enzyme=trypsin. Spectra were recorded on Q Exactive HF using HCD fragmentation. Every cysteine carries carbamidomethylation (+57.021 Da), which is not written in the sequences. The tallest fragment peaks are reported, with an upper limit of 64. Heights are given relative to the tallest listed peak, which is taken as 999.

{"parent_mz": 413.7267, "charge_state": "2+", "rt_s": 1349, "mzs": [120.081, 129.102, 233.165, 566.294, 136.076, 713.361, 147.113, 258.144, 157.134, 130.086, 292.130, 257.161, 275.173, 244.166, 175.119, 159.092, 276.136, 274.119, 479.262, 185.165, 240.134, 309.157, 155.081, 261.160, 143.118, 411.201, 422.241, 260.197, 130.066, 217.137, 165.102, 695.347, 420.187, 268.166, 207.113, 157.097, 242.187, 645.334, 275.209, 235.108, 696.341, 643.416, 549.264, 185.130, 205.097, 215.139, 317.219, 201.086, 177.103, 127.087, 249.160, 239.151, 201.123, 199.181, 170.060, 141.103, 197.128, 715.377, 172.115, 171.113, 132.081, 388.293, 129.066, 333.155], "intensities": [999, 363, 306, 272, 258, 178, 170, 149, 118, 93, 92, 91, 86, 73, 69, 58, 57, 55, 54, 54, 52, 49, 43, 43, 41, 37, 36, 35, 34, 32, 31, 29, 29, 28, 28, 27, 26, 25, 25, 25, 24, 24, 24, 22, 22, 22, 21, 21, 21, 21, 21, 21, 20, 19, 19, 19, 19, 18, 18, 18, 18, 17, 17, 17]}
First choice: IFSGFQK
Reliability: 0.99
Also possible: none
PTMs: none; Calculated monoisotopic mass: 825.4385 Da; Intensity explained: 70%; Bond coverage: 6 of 6; Stretches of unproven order: none
Interpreted peaks:
m/z 120.08: imm. F
m/z 129.10: y1-H2O
m/z 233.17: a2
m/z 566.29: y5
m/z 713.36: y6
m/z 147.11: y1
m/z 258.14: y2-NH3
m/z 130.09: y1-NH3
m/z 292.13: internal FSG
m/z 257.16: y2-H2O
m/z 275.17: y2
m/z 276.14: internal FQ
m/z 274.12: internal FSG-H2O
m/z 479.26: y4
m/z 240.13: y4++
m/z 261.16: b2
m/z 422.24: y3
m/z 695.35: y6-H2O
m/z 420.19: internal SGFQ
m/z 207.11: internal FS-CO
m/z 235.11: internal FS
m/z 696.34: y6-NH3
m/z 549.26: y5-NH3
m/z 205.10: internal GF
m/z 177.10: internal GF-CO
m/z 333.16: internal GFQ